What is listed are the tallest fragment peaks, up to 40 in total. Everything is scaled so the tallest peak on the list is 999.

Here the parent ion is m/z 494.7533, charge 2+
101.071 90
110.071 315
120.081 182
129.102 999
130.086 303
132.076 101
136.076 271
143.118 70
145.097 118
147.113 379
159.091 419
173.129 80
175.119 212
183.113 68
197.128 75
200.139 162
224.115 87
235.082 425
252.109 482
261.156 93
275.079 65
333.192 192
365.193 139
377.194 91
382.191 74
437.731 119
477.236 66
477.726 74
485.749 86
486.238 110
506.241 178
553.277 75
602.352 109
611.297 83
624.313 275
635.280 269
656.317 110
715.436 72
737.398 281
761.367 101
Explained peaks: y1 +K (147.11); y2 +W (333.19); y4 +GY (553.28); y5 +A (624.31); y6 +I (737.40); y7^2 +H (437.73); b2 +NH (252.11); b3 +I (365.19); b6 +AGY (656.32); y1-18 (129.10); y1-17 (130.09); b2-17 (235.08); a2 (224.12); p-18^2 (485.75); p-17^2 (486.24); H immonium (110.07); Y immonium (136.08); W immonium (159.09)
Putative peptide: NHIAGYWK, 99%
PTMs: none
Formula: C47H65N13O11
Monoisotopic mass: 987.4926 Da
Precursor mass error: -0.6 ppm
Intensity explained: 68%
Bond coverage: 6 of 7
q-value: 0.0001
Precursor neutral mass: 987.492 Da

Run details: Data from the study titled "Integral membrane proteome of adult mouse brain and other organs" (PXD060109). The biological source of the sample is Mus musculus. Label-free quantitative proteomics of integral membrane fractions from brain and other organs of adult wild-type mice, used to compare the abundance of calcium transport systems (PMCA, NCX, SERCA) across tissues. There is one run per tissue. The sample: genotype: wild type; material: bladder; extract: integral membrane fraction (carbonate-extracted); time: adult. The protein sample was treated with trypsin for digestion.